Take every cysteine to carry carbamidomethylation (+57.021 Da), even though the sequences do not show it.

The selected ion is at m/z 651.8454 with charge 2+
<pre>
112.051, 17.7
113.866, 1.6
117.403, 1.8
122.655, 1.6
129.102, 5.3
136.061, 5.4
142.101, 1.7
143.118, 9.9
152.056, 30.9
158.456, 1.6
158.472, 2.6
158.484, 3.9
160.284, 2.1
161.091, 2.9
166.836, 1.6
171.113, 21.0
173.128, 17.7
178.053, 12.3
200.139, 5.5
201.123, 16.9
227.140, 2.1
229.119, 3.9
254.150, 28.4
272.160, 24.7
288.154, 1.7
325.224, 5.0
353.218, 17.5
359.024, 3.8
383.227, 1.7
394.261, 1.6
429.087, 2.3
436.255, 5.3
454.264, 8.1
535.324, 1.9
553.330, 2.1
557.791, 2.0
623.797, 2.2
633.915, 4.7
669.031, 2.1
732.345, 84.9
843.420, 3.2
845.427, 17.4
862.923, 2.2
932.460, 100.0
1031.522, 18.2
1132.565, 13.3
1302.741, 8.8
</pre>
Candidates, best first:
1. VATVSLPRSCAAA, probability 0.99
Modifications: only the fixed ones
Chemical formula: C54H95N17O18S
Calculated mass: 1301.6762 Da
Precursor error: +0.1 ppm
Intensity explained: 71%
Bond coverage: 6 of 12
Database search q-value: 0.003
Protein match: Trypsin (P00761)
Position in protein: 108-120
Species: Sus scrofa
Precursor neutral mass: 1301.676 Da
Specificity: one end was not made by the enzyme
Labelled peaks:
a2	143.118
y2	161.091
b2	171.113
int(TV-CO)	173.128
int(TV)	201.123
b3-H2O	254.150
b3	272.160
int(TVS)	288.154
b4-H2O	353.218
b6-H2O	553.330
y11-H2O++	557.791
y7	732.345
y8	845.427
y9	932.460
y10	1031.522
y11	1132.565

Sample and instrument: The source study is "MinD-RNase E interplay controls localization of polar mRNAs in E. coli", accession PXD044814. The sample originates from Escherichia coli. Peptides were generated by digestion with trypsin. Measurements were performed with Q Exactive Plus as the instrument. Where isotope peaks gave a fragment's charge, it was converted to its singly charged m/z.